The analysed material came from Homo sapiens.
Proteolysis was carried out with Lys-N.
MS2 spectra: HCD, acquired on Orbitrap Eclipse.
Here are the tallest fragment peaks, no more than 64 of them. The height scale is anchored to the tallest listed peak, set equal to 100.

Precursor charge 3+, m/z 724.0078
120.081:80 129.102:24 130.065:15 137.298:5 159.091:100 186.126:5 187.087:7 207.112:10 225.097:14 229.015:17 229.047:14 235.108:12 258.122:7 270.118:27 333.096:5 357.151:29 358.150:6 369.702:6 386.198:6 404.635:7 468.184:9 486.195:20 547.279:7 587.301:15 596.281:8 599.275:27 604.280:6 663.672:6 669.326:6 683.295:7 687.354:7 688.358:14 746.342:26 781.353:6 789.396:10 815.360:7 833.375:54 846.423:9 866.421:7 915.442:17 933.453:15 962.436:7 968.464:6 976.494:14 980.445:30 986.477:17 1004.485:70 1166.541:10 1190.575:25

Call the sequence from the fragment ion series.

The 3+ precursor ion, m/z 724.0078, has neutral mass 2169.002 Da.

y ions in order from the C-terminus, measured from water plus a proton (19.018):
y2 270.118: +251.100 = a gap consistent with H + N
y3 357.151: +87.033 = S
y4 486.195: +129.044 = E
y5 599.275: +113.080 = L/I
y6 746.342: +147.067 = F
y7 833.375: +87.033 = S
y8 980.445: +147.070 = F
y9 1166.541: +186.096 = W
MH+ exceeds the last y ion by 1003.47, corresponding to a gap of unknown composition

Beginning at a proton (1.007), read the b ions from the N-terminus:
b 587.301: +586.294 = a gap of unknown composition
b 688.358: +101.057 = T
b 789.396: +101.038 = T
b 846.423: +57.027 = G
b 933.453: +87.030 = S
b 1004.485: +71.032 = A
b 1190.575: +186.090 = W

Combined: [gap 586.294]TTGSAWFSFLES[gap 251.100]. These steps give only the mass of each gap. I and L are not distinguished.

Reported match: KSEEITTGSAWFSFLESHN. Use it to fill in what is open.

586.294 Da is KSEEI, whose residues add up to 586.296.
251.100 Da is HN, whose residues add up to 251.102.
Peptide mass: 2169.001 Da (calculated).

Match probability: 99%
Ion assignments: 270.12 = y2 | 357.15 = y3 | 486.20 = y4 | 599.28 = y5 | 746.34 = y6 | 833.38 = y7 | 980.45 = y8 | 1166.54 = y9 | 587.30 = b5 | 688.36 = b6 | 789.40 = b7 | 846.42 = b8 | 933.45 = b9 | 1004.49 = b10 | 1190.58 = b11 | 669.33 = b12^2+ | 468.18 = y4-18 | 815.36 = y7-18 | 962.44 = y8-18 | 386.20 = b7-18^2+ | 915.44 = b9-18 | 986.48 = b10-18 | 976.49 = a10 | 207.11 = int FS-28 | 225.10 = int SH | 235.11 = int FS | 258.12 = int AW | 120.08 = F immonium | 159.09 = W immonium